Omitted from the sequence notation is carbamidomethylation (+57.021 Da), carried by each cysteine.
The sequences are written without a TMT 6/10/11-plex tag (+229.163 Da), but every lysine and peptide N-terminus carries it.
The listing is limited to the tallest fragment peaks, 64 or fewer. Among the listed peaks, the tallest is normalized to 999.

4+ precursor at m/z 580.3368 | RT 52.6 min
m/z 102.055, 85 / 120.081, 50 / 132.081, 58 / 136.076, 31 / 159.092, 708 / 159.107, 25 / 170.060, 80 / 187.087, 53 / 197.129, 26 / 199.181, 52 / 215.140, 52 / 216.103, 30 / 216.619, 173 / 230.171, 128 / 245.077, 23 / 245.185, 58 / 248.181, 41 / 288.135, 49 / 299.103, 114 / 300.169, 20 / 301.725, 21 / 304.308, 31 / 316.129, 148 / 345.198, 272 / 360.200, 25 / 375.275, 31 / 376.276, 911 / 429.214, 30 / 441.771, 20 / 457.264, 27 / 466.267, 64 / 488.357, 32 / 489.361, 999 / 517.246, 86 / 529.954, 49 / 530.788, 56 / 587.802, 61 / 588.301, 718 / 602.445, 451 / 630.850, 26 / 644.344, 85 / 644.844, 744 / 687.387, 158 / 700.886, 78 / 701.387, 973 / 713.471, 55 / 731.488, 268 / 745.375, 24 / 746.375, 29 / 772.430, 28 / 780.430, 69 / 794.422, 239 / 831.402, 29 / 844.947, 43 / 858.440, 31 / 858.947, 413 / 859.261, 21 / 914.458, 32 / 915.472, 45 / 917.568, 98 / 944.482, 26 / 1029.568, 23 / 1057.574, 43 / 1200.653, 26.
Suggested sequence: N[+0.9840]GDGKEDLIWEILK
Estimated confidence: 99%
Modifications: deamidation on N1
Error: +1.9 ppm
Share of listed intensity explained: 81%
Backbone bonds with an ion: 11 of 13
Measured neutral mass: 2317.318 Da
Residues the ladder does not order: G2-D3, G4-K5
Peaks accounted for:
  102.055 immonium E
  159.092 immonium W
  230.171 whole tag
  245.077 int(ED)
  245.185 y2++
  288.135 int(WE-CO)
  300.169 int(IW)
  301.725 y3++
  316.129 int(WE)
  345.198 b1+
  376.276 y1+
  429.214 int(IWE)
  457.264 b5-H2O++
  466.267 b5++
  489.361 y2+
  517.246 b3+
  530.788 b6++
  588.301 b7++
  602.445 y3+
  644.844 b8++
  701.387 b9++
  713.471 y4-H2O+
  731.488 y4+
  794.422 b10++
  858.947 b11++
  917.568 y5+

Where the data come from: Material from Rattus norvegicus was analysed. Experimental condition: material: adenohypophysis; multiplexed conditions: negative control and GnRH (gonadorelin) treated. The peptides result from digestion with trypsin. Which instrument and fragmentation? Q Exactive HF and HCD.